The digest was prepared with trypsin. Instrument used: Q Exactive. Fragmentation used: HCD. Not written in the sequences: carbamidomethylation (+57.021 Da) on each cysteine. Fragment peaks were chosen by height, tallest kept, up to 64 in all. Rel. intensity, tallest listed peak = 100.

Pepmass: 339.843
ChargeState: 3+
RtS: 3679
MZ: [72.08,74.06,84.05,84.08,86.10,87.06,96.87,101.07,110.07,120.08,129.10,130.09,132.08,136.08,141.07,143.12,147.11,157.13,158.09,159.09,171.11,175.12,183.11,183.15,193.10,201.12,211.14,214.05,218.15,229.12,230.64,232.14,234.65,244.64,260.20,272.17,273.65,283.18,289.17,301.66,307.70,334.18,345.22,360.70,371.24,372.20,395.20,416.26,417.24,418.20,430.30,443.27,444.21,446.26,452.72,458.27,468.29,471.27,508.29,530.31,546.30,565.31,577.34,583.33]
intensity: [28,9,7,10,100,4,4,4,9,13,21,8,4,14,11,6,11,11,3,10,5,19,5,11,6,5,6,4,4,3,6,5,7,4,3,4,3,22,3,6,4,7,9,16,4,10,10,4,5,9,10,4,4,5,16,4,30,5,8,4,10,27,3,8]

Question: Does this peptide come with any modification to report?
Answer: No, there is none to report.

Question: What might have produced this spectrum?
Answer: {"LDGWKQDR": "95%"}

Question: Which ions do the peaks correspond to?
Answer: imm(Q-NH3) 84.05 | imm(K-NH3) 84.08 | imm(L/I) 86.10 | imm(Q) 101.07 | y(1)-NH3 158.09 | imm(W) 159.09 | y(1) 175.12 | a(2) 201.12 | b(2) 229.12 | y(4) 2+ 273.65 | y(6) 2+ 395.20 | y(3) 418.20 | y(7)-NH3 2+ 444.21 | y(7) 2+ 452.72 | y(4) 546.30